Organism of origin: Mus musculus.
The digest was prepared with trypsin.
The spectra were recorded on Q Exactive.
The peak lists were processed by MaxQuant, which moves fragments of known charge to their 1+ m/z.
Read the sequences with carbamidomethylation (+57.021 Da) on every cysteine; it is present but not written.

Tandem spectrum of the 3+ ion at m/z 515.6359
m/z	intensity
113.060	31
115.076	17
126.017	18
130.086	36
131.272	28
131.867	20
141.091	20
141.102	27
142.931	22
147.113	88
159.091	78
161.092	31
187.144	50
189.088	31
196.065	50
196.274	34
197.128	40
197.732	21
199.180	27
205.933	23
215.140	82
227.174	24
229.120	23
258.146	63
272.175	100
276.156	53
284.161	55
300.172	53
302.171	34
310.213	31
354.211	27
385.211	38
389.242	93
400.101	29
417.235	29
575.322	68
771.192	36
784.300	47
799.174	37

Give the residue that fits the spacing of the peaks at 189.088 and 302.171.
Peak-to-peak difference 113.083; matches leucine or isoleucine (L/I), residue mass 113.084.

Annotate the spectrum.
130.086: y1-NH3+, 147.113: y1+, 159.091: immonium W, 161.092: a2+, 187.144: int. LT-CO, 189.088: b2+, 197.128: int. LT-H2O, 215.140: int. LT, 229.120: int. LD, 258.146: y2-H2O+, 272.175: int. IW-CO, 276.156: y2+, 284.161: b3-H2O+, 300.172: int. IW, 302.171: b3+, 385.211: b4-H2O+, 389.242: y3+, 575.322: y4+

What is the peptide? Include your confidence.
{"TSLTLLDLIWLEK": "99%"}